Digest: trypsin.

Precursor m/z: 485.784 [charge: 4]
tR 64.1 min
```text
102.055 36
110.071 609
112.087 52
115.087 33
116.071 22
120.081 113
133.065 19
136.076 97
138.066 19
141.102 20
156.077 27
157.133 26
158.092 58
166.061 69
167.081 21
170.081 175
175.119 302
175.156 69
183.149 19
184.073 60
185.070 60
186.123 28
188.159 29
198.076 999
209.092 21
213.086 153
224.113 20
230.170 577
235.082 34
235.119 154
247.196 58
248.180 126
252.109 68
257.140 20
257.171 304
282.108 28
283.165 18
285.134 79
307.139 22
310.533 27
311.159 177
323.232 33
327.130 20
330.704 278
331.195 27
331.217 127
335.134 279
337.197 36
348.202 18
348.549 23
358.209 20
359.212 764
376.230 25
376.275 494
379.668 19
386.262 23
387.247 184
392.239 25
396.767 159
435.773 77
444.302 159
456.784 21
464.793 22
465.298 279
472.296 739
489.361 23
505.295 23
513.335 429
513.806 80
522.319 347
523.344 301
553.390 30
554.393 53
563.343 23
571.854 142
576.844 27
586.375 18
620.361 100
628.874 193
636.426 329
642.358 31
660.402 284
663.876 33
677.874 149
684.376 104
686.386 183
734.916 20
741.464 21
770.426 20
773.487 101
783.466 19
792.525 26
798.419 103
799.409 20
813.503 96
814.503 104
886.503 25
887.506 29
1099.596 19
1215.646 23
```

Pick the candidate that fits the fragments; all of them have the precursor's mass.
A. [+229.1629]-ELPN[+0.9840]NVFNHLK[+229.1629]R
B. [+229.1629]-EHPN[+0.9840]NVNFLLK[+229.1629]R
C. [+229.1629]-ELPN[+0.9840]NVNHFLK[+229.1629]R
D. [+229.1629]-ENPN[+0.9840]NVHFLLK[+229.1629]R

Result: C, [+229.1629]-ELPN[+0.9840]NVNHFLK[+229.1629]R. How many b and y ions does each candidate match? 12 for A, 3 for B, 16 for C and 3 for D.

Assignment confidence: 98%
Assigned peaks: y1 at 175.119, y3++ at 323.232, y4 at 792.525, y4++ at 396.767, y5++ at 465.298, y5+++ at 310.533, y6++ at 522.319, y6+++ at 348.549, y7++ at 571.854, y8++ at 628.874, y9++ at 686.386, y10++ at 734.916, b1 at 359.212, b2 at 472.296, b4 at 684.376, b5 at 798.419, y1-NH3 at 158.092, y5-NH3++ at 456.784, y6-NH3++ at 513.806, y7-NH3++ at 563.343, y8-NH3++ at 620.361, y9-NH3++ at 677.874, a1 at 331.217, a2 at 444.302, a5 at 770.426, internal-PN[+0.9840]N at 327.130, Imm-E at 102.055, Imm-H at 110.071, Imm-R-NH3 at 112.087, Imm-F at 120.081, whole tag at 230.170